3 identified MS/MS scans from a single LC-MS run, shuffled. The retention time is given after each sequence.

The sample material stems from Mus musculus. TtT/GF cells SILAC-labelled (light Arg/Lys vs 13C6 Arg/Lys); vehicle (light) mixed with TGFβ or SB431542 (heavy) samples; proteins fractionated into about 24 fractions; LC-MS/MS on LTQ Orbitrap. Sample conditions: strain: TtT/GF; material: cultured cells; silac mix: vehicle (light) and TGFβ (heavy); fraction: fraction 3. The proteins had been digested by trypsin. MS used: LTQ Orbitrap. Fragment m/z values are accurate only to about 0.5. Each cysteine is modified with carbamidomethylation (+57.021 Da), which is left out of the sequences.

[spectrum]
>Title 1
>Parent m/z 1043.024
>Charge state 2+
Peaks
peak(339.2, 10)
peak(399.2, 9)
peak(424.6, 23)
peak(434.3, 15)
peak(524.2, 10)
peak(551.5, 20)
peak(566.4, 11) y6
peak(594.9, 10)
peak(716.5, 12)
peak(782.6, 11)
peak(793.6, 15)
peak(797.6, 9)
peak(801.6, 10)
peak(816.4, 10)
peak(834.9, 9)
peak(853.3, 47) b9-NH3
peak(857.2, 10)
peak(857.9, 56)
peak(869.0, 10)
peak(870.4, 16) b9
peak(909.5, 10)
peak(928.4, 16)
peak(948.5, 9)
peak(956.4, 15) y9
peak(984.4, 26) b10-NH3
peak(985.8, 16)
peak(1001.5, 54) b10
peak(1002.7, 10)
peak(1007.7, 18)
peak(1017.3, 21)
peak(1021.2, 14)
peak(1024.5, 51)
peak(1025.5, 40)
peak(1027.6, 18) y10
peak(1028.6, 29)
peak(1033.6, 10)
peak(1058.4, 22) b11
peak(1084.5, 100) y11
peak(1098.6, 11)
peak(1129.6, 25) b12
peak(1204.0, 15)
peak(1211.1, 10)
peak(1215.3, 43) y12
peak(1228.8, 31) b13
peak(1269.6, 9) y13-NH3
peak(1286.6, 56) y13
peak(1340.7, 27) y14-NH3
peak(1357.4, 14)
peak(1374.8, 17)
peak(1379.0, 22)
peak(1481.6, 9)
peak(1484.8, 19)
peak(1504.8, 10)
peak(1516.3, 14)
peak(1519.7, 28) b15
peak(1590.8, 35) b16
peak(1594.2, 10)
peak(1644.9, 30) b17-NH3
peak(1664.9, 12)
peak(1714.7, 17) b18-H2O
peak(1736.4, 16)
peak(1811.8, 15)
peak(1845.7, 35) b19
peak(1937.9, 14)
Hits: {"NINADEAAAMGAVYQAAALSK[Label:13C(6)]": "firm"}
Eluted at 82.6 min

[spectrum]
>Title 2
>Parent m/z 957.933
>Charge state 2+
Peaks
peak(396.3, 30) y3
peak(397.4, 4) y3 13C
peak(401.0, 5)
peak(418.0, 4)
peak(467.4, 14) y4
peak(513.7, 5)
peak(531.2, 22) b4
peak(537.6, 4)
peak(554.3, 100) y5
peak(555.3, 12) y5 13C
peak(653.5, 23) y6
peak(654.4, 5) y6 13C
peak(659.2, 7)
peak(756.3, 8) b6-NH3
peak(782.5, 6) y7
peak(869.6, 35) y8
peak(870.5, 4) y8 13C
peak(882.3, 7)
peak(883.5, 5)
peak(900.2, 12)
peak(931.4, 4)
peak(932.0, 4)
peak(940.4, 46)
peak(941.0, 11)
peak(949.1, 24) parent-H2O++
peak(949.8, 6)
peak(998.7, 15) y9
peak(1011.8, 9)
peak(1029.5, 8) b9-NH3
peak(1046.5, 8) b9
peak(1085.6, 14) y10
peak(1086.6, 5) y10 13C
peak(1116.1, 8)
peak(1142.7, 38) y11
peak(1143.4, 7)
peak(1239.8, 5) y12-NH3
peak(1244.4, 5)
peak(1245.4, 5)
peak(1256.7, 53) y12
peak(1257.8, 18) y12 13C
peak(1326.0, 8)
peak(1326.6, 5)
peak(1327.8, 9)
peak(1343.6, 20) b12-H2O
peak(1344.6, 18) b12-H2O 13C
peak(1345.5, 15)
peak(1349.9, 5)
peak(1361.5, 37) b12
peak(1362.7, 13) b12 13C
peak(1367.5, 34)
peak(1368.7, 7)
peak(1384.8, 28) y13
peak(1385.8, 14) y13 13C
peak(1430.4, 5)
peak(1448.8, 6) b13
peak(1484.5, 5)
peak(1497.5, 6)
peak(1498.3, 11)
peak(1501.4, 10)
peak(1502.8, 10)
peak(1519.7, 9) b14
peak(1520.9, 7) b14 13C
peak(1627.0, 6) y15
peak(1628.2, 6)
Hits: {"CQEIQNGSESEVSASQR[Label:13C(6)]": "firm"}
Eluted at 21.2 min

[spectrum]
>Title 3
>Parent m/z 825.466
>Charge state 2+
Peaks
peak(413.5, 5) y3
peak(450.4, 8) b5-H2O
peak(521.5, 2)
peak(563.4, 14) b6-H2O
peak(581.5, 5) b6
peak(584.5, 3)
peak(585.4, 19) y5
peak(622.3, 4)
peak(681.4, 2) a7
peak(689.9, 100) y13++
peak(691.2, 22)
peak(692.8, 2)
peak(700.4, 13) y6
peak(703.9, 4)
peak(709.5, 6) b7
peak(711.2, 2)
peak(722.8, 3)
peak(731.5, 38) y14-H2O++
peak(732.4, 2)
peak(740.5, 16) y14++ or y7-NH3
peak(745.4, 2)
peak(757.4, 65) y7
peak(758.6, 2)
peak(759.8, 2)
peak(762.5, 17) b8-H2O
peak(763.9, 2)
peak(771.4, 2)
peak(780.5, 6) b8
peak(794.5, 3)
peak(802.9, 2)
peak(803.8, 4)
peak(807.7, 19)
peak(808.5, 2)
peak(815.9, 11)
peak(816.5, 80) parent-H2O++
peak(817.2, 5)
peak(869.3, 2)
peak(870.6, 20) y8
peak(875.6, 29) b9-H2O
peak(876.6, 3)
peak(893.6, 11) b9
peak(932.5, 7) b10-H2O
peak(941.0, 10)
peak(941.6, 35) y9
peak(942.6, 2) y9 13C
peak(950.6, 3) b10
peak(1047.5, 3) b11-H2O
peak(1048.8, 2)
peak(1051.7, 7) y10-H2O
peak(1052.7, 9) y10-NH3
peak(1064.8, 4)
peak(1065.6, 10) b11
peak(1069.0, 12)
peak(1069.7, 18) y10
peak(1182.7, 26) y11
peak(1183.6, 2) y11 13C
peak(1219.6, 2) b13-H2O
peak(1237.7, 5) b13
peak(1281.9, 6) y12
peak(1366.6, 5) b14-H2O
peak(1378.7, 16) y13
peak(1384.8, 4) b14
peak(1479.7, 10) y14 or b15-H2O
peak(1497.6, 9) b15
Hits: {"LGTPVLQALGDGDFIK[Label:13C(6)]": "firm"}
Eluted at 83.3 min